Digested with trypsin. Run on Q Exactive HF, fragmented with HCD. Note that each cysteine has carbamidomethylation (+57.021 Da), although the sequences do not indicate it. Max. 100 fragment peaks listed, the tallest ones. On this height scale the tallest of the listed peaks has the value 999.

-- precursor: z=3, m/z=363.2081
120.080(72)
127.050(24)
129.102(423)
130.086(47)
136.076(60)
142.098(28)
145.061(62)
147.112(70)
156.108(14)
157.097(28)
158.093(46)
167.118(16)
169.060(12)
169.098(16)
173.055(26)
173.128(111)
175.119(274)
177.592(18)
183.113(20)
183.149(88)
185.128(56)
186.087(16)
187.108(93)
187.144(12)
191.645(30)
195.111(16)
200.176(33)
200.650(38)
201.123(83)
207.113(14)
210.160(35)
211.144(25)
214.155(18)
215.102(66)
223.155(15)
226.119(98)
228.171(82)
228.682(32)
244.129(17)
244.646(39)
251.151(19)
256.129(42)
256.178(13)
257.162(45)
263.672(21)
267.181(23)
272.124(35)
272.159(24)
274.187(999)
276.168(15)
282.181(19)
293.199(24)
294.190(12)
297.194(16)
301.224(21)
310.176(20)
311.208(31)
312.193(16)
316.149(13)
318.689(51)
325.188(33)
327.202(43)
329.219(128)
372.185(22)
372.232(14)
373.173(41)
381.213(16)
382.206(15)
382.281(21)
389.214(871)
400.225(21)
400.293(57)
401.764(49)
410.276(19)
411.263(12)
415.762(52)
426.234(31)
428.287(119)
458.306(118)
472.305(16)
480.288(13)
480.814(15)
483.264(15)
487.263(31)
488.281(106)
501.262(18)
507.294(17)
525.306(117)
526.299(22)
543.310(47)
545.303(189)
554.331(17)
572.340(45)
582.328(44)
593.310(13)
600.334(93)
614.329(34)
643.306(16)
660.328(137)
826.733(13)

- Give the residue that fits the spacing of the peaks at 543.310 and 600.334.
  The step is 57.024; glycine (G) has residue mass 57.021 and matches it.

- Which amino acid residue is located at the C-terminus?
  Arginine [R].

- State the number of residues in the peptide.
  The peptide has 10 residues.

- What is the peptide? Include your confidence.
  1. KVTVN(deam)GVDVR, probability 0.99

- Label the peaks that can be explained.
  274.187 (y2+) | 389.214 (y3+) | 129.102 (internal GV-CO) | 175.119 (y1+) | 545.303 (y5+) | 660.328 (y6+) | 329.219 (b3+) | 428.287 (b4+) | 525.306 (b5-H2O+) | 173.128 (internal VT-CO) | 488.281 (y4+) | 187.108 (internal VN(deam)-CO) | 600.334 (b6+) | 201.123 (internal VT) | 228.171 (b2+) | 215.102 (internal VN(deam)) | 145.061 (internal N(deam)G-CO) | 400.293 (a4+) | 543.310 (b5+) | 158.093 (y1-NH3+) | 257.162 (y2-NH3+) | 572.340 (a6+) | 582.328 (b6-H2O+) | 373.173 (internal TVN(deam)G) | 244.646 (y4++) | 210.160 (b2-H2O+) | 272.124 (internal VN(deam)G) | 200.176 (a2+) | 311.208 (b3-H2O+) | 157.097 (internal GV) | 173.055 (internal N(deam)G) | 211.144 (b2-NH3+) | 272.159 (b5++) | 372.185 (y3-NH3+) | 301.224 (a3+) | 183.113 (internal VT-H2O) | 410.276 (b4-H2O+) | 195.111 (y3++) | 312.193 (b3-NH3+) | 643.306 (y6-NH3+) | 156.108 (b3-H2O++) | 316.149 (internal TVN(deam)) | 256.178 (y2-H2O+) | 411.263 (b4-NH3+)

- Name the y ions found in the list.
  y1, y2, y3, y4, y5 and y6.

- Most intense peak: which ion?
  The ion observed at m/z 274.187 is y2+. It represents the last 2 residues (VR), charge 1+.